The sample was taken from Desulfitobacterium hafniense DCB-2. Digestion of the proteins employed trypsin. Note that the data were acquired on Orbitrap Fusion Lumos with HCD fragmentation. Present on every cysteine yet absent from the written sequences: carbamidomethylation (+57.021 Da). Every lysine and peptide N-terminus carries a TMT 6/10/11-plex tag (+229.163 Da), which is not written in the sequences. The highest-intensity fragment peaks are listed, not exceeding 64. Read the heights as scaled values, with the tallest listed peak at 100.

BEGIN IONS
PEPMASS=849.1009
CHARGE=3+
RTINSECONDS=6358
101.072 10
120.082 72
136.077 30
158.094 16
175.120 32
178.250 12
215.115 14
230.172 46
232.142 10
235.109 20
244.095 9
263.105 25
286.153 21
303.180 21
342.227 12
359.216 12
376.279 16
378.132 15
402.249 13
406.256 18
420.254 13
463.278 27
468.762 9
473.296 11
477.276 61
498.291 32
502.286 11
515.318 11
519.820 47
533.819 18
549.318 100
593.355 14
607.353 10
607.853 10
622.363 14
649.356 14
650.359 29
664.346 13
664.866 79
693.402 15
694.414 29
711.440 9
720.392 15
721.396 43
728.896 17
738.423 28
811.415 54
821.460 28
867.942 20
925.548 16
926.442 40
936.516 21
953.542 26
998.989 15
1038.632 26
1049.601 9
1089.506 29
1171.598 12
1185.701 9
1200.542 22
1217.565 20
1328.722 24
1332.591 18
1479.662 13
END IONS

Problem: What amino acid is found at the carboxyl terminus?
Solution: R, that is, arginine.

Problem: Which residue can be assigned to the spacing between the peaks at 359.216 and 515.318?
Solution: Subtraction gives 156.102, which matches the residue mass of arginine (R) (156.101).

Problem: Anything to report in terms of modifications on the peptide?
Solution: No, none.

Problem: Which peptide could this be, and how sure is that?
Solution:
* ERPVQNLFDQYDFDFVAGR: near certain, 99%

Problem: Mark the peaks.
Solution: 549.32 (y5+); 664.87 (b9++); 120.08 (imm(F)); 477.28 (b6++); 811.42 (y7+); 230.17 (tag ion); 926.44 (y8+); 175.12 (y1+); 498.29 (b2-NH3+); 136.08 (imm(Y)); 1089.51 (y9+); 694.41 (b4-NH3+); 953.54 (b6+); 263.11 (int(FD)); 1328.72 (b9+); 1200.54 (y10-NH3+); 936.52 (b6-NH3+); 286.15 (y3-NH3+); 303.18 (y3+); 867.94 (b12++); 1217.57 (y10+); 235.11 (int(FD-CO)); 533.82 (b7++); 1332.59 (y11+); 728.90 (b10++); 158.09 (y1-NH3+); 925.55 (a6+); 378.13 (int(DFD)); 998.99 (b14++); 215.12 (y2-NH3+); 402.25 (y4+); 420.25 (b5++); 664.35 (y6+); 1479.66 (y12+); 359.22 (b1+); 515.32 (b2+); 607.85 (b8++ isotope); 607.35 (b8++); 101.07 (imm(Q)); 232.14 (y2+); 244.10 (int(DQ)); 468.76 (b6-NH3++); 711.44 (b4+); 1049.60 (b7-NH3+)

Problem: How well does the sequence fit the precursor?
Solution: With a calculated m/z of 849.0940, the error comes to +8.2 ppm.

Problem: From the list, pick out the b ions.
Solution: b1, b2, b4, b5, b6, b7, b8, b9, b10, b12 and b14.